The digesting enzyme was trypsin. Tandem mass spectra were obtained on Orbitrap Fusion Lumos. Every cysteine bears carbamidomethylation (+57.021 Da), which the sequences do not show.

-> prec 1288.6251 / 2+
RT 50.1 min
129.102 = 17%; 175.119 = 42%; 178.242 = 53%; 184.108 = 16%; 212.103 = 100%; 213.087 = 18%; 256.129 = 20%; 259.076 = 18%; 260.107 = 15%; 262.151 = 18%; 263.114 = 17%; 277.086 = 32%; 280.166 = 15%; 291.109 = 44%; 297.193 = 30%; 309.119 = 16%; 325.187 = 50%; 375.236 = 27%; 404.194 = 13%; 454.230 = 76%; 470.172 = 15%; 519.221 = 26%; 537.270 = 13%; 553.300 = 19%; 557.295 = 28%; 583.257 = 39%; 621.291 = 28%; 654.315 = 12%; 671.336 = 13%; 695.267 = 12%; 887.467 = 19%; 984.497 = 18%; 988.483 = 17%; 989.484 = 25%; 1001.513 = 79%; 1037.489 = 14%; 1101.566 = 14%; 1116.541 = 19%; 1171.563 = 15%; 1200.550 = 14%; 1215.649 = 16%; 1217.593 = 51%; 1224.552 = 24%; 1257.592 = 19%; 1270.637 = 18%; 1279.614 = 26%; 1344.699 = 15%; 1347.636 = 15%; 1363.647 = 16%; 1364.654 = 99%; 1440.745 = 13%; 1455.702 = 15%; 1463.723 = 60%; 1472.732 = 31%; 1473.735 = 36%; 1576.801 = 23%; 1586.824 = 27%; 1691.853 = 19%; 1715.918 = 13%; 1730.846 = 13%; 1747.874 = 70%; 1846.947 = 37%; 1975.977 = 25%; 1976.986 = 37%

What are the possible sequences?
EM(ox)PNIEVGNLVFTDNNGNNILSR
Confidence: 0.99
Could also be: -

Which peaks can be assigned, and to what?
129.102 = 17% ?; 175.119 = 42% y1+; 178.242 = 53% ?; 184.108 = 16% int. PN-CO; 212.103 = 100% int. PN; 213.087 = 18% b2-CH4SO+; 256.129 = 20% ?; 259.076 = 18% b2-H2O+; 260.107 = 15% ?; 262.151 = 18% y2+; 263.114 = 17% ?; 277.086 = 32% b2+; 280.166 = 15% ?; 291.109 = 44% ?; 297.193 = 30% ?; 309.119 = 16% ?; 325.187 = 50% int. PNI; 375.236 = 27% y3+; 404.194 = 13% ?; 454.230 = 76% int. PNIE; 470.172 = 15% b4-H2O+; 519.221 = 26% ?; 537.270 = 13% b5-CH4SO+; 553.300 = 19% int. PNIEV; 557.295 = 28% ?; 583.257 = 39% b5-H2O+; 621.291 = 28% ?; 654.315 = 12% ?; 671.336 = 13% ?; 695.267 = 12% ?; 887.467 = 19% y8+; 984.497 = 18% ?; 988.483 = 17% ?; 989.484 = 25% ?; 1001.513 = 79% y9+; 1037.489 = 14% ?; 1101.566 = 14% ?; 1116.541 = 19% y10+; 1171.563 = 15% ?; 1200.550 = 14% y11-NH3+; 1215.649 = 16% ?; 1217.593 = 51% y11+; 1224.552 = 24% ?; 1257.592 = 19% ?; 1270.637 = 18% ?; 1279.614 = 26% parent-H2O++; 1344.699 = 15% ?; 1347.636 = 15% y12-NH3+; 1363.647 = 16% ?; 1364.654 = 99% y12+; 1440.745 = 13% ?; 1455.702 = 15% ?; 1463.723 = 60% y13+; 1472.732 = 31% ?; 1473.735 = 36% ?; 1576.801 = 23% y14+; 1586.824 = 27% ?; 1691.853 = 19% ?; 1715.918 = 13% ?; 1730.846 = 13% y16-NH3+; 1747.874 = 70% y16+; 1846.947 = 37% y17+; 1975.977 = 25% y18+; 1976.986 = 37% y18+ 13C